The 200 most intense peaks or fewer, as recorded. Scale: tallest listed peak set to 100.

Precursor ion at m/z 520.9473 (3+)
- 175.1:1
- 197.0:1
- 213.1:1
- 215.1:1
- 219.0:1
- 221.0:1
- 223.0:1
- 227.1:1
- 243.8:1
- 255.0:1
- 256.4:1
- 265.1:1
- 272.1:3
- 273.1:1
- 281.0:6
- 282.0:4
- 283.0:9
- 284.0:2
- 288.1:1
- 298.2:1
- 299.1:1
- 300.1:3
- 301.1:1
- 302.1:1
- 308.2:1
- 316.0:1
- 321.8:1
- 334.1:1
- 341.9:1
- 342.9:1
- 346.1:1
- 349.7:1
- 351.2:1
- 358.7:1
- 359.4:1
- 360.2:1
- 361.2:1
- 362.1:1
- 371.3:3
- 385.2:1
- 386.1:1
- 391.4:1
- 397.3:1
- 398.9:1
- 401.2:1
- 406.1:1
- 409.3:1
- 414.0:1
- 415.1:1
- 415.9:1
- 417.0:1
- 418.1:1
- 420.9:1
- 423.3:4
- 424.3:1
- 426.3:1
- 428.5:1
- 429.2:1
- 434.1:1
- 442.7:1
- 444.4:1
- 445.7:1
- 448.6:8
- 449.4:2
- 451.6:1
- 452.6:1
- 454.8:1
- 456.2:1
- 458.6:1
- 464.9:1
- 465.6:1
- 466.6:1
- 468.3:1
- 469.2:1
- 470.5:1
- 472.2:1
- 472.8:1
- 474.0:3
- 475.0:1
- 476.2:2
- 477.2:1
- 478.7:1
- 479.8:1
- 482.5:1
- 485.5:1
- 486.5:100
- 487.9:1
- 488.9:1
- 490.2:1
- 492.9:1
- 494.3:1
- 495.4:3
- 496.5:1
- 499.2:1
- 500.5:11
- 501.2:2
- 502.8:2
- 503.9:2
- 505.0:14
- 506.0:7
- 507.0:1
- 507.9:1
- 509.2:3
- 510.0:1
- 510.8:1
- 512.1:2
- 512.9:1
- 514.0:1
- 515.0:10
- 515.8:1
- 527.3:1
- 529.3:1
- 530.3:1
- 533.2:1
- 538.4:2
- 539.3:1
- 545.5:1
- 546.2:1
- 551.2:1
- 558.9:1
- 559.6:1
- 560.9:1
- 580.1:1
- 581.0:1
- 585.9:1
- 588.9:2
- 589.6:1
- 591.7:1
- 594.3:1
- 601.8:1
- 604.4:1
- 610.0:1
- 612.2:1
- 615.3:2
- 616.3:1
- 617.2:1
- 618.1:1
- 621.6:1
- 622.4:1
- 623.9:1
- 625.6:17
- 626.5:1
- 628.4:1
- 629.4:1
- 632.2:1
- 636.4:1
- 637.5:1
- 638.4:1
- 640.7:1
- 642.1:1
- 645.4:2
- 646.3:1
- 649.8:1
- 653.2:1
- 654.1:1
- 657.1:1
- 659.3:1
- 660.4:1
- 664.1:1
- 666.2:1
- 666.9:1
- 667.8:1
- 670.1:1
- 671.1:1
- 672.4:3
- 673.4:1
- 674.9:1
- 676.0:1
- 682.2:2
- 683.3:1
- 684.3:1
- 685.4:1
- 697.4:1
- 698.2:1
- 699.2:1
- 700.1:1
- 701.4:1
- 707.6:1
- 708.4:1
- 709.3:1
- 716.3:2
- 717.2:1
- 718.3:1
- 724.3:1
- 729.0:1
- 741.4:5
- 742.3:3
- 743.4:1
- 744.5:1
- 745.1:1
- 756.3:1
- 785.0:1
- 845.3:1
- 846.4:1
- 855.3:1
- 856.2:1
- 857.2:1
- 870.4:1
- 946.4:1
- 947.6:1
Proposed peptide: [Carbamidomethyl]-GRLQFWTETLPR
Reliability: 0.55
Close rivals: none in contention
Neutral mass: 1559.820 Da
Peak annotations: y2 (272.1), b6(2+) (423.3), b7(2+) (474.0), y4 (486.5), b4-NH3 (495.4), b4-NH3 iso1 (496.5), parent-H2O(3+) (515.0), b8(2+) (538.4), b9(2+) (588.9)

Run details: The digestion used trypsin. These are CID spectra. Fragment m/z values are accurate only to about 0.5.